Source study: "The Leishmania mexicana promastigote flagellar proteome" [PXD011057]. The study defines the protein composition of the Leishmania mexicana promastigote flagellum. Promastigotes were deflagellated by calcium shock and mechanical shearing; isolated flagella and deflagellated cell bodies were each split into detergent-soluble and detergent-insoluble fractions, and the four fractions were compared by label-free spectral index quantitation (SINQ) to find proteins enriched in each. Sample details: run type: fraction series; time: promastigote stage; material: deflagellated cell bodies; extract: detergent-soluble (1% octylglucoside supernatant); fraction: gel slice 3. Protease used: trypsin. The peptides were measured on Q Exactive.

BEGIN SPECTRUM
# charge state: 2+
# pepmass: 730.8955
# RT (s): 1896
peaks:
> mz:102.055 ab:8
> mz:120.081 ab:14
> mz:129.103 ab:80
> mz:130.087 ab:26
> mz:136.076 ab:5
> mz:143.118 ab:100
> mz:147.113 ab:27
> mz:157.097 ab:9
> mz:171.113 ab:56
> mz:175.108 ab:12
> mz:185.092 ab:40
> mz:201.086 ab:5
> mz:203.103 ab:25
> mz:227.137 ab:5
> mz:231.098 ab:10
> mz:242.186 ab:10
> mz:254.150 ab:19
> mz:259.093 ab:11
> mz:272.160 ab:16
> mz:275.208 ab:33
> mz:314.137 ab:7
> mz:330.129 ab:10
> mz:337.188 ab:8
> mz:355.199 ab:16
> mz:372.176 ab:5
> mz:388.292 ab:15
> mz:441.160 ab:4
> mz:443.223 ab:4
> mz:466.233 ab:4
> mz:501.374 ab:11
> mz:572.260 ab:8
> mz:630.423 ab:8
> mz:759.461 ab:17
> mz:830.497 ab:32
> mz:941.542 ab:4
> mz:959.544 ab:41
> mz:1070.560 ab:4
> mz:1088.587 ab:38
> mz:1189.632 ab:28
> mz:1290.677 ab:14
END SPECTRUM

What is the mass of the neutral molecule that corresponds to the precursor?
Subtract 1.00728 from the m/z and multiply the result by 2: 1459.776 Da.

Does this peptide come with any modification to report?
The answer is no.

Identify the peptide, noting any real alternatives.
GLTTEEAEELLKK, 99%

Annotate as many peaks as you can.
143.118: a_2+, 129.103: y_1-H2O+, 171.113: b_2+, 959.544: y_8+, 185.092: internal-TT-H2O, 1088.587: y_9+, 275.208: y_2+, 830.497: y_7+, 1189.632: y_10+, 147.113: y_1+, 130.087: y_1-NH3+, 203.103: internal-TT, 254.150: b_3-H2O+, 759.461: y_6+, 355.199: b_4-H2O+, 272.160: b_3+, 388.292: y_3+, 1290.677: y_11+, 175.108: internal-TT-CO, 501.374: y_4+, 259.093: internal-EE, 242.186: internal-LK, 231.098: internal-TE, 330.129: internal-EEA, 630.423: y_5+, 102.055: imm E, 201.086: internal-EA, 372.176: internal-EEL

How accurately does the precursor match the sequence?
m/z calculated: 730.8958. Resulting error: -0.4 ppm.

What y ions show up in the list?
y1, y2, y3, y4, y5, y6, y7, y8, y9, y10 and y11.